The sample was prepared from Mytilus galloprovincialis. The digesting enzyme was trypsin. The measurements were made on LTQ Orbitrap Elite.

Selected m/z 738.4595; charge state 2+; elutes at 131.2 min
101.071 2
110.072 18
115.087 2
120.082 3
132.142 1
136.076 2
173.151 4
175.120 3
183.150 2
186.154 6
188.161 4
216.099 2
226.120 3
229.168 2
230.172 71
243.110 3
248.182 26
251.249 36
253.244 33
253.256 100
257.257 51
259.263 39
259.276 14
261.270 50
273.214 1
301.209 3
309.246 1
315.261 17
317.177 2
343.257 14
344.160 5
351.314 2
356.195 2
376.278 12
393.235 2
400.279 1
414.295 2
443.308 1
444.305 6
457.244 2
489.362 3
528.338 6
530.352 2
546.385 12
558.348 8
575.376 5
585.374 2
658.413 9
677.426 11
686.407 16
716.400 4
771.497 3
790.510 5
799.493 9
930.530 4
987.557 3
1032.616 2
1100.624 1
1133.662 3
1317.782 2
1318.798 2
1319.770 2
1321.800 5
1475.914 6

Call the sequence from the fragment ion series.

The precursor's neutral mass is 1474.904 Da, given m/z 738.4595 and charge 2+.

Here is the y series, read from the C-terminus and starting from water plus a proton (19.018):
y1 376.278: +357.260 = K(+229.16)
y2 489.362: +113.084 = L/I
y3 546.385: +57.023 = G
y4 677.426: +131.041 = M
y5 790.510: +113.084 = L/I
y7 1032.616: +242.106 = a gap that fits N + Q (order open)
y8 1133.662: +101.046 = T
From the final y ion to the whole peptide (MH+): 342.25 = L/I with the terminal +229.16

Reading from the N-terminal end, the b series starts at a proton (1.007):
b1 343.257: +342.250 = L/I with the terminal +229.16
b2 444.305: +101.048 = T
b3 558.348: +114.043 = N
b4 686.407: +128.059 = Q
b5 799.493: +113.086 = L/I
b6 930.530: +131.037 = M
b7 987.557: +57.027 = G
Difference between MH+ less water and the last b ion: 470.34 = a gap that fits K(+229.16) + L/I (order open)

Peptide: (tmt)-ITNQLMGLK(tmt) | calculated mass: 1474.895 Da. Note that the steps do not separate L from I.

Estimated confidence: 99%
Identified fragments:
y(1): 376.278
y(2): 489.362
y(3): 546.385
y(4): 677.426
y(5): 790.510
y(7): 1032.616
y(8): 1133.662
b(1): 343.257
b(2): 444.305
b(3): 558.348
b(4): 686.407
b(5): 799.493
b(6): 930.530
b(7): 987.557
a(1): 315.261
a(3): 530.352
a(4): 658.413
a(5): 771.497
prec: 1475.914
imm(Q): 101.071
intact tag: 230.172